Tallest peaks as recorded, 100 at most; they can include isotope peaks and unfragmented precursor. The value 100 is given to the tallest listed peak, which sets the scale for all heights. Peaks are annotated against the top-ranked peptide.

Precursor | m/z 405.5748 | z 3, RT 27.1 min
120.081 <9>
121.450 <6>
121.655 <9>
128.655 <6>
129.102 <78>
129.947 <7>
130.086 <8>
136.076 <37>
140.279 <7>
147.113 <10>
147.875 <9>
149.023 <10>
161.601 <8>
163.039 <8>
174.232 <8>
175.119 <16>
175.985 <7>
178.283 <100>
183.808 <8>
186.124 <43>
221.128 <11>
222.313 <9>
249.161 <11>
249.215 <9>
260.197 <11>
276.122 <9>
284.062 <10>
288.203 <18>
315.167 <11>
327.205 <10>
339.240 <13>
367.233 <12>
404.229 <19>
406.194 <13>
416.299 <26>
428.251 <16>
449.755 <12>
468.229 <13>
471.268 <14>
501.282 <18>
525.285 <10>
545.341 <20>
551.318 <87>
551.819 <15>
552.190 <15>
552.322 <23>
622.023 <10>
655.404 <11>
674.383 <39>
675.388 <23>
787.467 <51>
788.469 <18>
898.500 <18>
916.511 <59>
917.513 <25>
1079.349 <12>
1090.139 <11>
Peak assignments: y1+ (175.119), y2+ (288.203), y3+ (416.299), y4+ (545.341), y5+ (674.383), y6+ (787.467), y7+ (916.511), y9++ (551.318), b4+ (428.251), y7-H2O+ (898.500), y7-H2O++ (449.755), internal GKE (315.167), y9++ M+1 (551.819), y5+ M+1 (675.388), y6+ M+1 (788.469), y7+ M+1 (917.513)
Putative IDs:
#1 IGKEIEEKLR, very high, 99%
Modified residues: none | Precursor mass error: -0.4 ppm | Intensity explained: 41% | Bond coverage: 8 of 9 | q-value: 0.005 | Protein match: UV radiation resistance-associated gene protein (UVRAG, Q9P2Y5) | Taxon: Homo sapiens | Observed mass: 1213.703 Da | Order not fixed by the main ion series: G2-K3

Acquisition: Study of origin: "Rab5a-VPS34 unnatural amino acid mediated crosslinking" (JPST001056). Sampled organism(s): Homo sapiens. Sample details: material: SDS-PAGE gel band of crosslinked product (~126 kDa); treatment: crosslinking with Rab5a(Q79L)-GTP carrying BrCO6K at position 84; crosslinking partner: VPS34 alone. The sample was digested using trypsin. Spectra were acquired on Orbitrap Fusion Lumos.